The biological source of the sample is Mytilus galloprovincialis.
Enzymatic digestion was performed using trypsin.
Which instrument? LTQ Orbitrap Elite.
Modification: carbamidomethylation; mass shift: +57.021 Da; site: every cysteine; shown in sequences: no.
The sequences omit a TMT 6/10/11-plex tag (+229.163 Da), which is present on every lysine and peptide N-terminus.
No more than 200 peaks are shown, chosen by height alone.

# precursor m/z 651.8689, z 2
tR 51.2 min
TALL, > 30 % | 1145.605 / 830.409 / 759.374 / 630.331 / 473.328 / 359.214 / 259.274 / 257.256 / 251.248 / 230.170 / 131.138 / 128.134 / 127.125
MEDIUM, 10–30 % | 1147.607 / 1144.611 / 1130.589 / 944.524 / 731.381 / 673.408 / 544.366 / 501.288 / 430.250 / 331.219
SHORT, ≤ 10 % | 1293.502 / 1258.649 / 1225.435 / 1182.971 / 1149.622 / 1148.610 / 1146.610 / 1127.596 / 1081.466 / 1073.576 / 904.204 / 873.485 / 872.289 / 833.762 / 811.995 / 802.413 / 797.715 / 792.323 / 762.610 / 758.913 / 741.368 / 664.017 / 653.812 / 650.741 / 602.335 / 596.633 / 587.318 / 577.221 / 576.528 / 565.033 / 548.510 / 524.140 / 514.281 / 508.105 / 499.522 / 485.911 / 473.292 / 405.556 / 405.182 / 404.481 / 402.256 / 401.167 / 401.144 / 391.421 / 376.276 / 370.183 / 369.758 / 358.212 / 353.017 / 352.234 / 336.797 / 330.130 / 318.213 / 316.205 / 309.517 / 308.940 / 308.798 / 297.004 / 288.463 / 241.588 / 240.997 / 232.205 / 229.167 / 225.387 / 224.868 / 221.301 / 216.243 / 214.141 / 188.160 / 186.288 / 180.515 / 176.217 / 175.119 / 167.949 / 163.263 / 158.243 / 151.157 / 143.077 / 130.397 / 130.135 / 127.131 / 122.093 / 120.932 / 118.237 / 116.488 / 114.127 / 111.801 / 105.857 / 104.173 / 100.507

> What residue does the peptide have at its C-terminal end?
The residue is lysine (K).

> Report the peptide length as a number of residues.
8 residues in total.

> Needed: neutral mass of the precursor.
1301.723 Da, the result of (m/z minus 1.00728) times 2.

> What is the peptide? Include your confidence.
EAAEEAPK (almost certain, 99%)

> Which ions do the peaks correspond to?
376.276 y(1)
473.328 y(2)
544.366 y(3)
673.408 y(4)
873.485 y(6)
944.524 y(7)
359.214 b(1)
430.250 b(2)
501.288 b(3)
630.331 b(4)
759.374 b(5)
830.409 b(6)
741.368 b(5)-H2O
331.219 a(1)
402.256 a(2)
473.292 a(3)
602.335 a(4)
731.381 a(5)
802.413 a(6)
330.130 AEE internal
401.167 AAEE internal
230.170 whole tag
127.125 reporter ion
127.131 reporter ion
128.134 reporter ion
130.135 reporter ion
131.138 reporter ion

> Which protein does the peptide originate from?
Poly [ADP-ribose] polymerase (MGAL_10B072802, A0A8B6CNC1), residues 21 to 28.

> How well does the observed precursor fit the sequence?
Expected m/z 651.8689; deviation 0.0 ppm.

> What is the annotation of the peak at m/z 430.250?
Ion b(2) is the peak at m/z 430.250: the first 2 residues (EA), charge 1+.